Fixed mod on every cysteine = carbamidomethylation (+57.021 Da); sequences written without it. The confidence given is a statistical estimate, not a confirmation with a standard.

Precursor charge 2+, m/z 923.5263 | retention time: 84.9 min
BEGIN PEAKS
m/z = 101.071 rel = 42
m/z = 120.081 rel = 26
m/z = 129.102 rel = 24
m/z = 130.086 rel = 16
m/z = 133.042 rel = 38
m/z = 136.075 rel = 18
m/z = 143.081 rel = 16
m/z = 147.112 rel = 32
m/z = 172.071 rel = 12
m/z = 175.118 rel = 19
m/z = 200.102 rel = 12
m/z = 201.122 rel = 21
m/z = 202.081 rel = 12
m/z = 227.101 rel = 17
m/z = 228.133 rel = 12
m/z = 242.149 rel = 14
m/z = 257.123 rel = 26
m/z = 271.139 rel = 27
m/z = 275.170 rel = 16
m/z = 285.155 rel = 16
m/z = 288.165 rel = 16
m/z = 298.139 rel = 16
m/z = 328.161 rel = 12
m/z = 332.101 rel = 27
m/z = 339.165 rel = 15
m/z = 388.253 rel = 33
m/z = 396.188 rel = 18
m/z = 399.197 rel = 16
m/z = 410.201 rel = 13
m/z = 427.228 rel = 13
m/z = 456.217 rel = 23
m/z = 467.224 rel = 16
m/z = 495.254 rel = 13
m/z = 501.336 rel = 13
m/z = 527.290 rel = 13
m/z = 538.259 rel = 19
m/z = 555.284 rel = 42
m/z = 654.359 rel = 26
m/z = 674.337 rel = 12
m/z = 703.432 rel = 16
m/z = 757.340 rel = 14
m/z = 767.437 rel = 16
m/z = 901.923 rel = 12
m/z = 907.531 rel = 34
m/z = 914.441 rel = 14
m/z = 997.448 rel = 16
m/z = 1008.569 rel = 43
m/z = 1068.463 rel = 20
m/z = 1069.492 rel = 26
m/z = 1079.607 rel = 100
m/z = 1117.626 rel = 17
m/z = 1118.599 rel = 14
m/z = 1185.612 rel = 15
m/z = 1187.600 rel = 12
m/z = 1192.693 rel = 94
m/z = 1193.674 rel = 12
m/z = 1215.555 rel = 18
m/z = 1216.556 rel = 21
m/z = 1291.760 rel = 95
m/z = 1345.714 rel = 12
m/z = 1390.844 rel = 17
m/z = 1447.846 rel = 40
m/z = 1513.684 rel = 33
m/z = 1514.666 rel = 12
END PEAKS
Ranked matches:
1. AAQQGVVIATGFTTIIQK (99%)
Molecular formula: C83H140N22O25; Explained intensity: 61%; Bond coverage: 14 of 17; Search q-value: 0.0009; Specificity: one end was not made by the enzyme; Residues whose order the peaks leave open: G11-F12
Peaks accounted for:
101.071 imm. Q
120.081 imm. F
129.102 y1-H2O
130.086 y1-NH3
143.081 b2
147.112 y1
200.102 int AQ
242.149 int IQ
257.123 int QQ
271.139 b3
275.170 y2
285.155 int QGV
328.161 int AQQ
388.253 y3
399.197 b4
456.217 b5
501.336 y4
527.290 a6
538.259 b6-NH3
555.284 b6
654.359 b7
703.432 y6
767.437 b8
907.531 y8
1008.569 y9
1079.607 y10
1192.693 y11
1291.760 y12
1345.714 b14
1447.846 y14

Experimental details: The sample analysed here came from Marchantia polymorpha. Recorded for this sample: run type: fraction series; material: thallus with rhizoids; pooled conditions: Tak-1, Tak-2, Mpfer-1, Mpmri-1; extract: strong cation exchange fractionation; fraction: SCX fraction 5. Protease used: trypsin. Recorded with HCD fragmentation (instrument: Q Exactive Plus).